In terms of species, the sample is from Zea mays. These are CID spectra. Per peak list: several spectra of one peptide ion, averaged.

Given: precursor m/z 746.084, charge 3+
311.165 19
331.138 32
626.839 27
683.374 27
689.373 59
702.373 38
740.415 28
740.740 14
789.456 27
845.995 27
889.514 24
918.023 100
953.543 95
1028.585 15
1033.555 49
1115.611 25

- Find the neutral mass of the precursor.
  2235.230 Da, where the mass equals 3 times (m/z − 1.00728).

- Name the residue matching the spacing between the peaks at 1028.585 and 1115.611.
  The gap amounts to 87.026; the matching residue is serine (S) at residue mass 87.032.

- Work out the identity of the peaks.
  {"1028.585": "y(9)", "1115.611": "y(10) +S", "626.839": "y(11)^2 +H", "683.374": "y(12)^2 +I", "789.456": "y(14)^2 +VL", "845.995": "y(15)^2 +I", "889.514": "y(16)^2 +S", "918.023": "y(17)^2 +G", "953.543": "y(18)^2 +A", "1033.555": "y(19)^2 +C[+57.0215]", "689.373": "y(19)^3", "331.138": "b(3) +GLC[+57.0215]"}

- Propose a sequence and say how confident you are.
  GLC[+57.0215]AGSIVLIHSTLLPSQLEK [very high]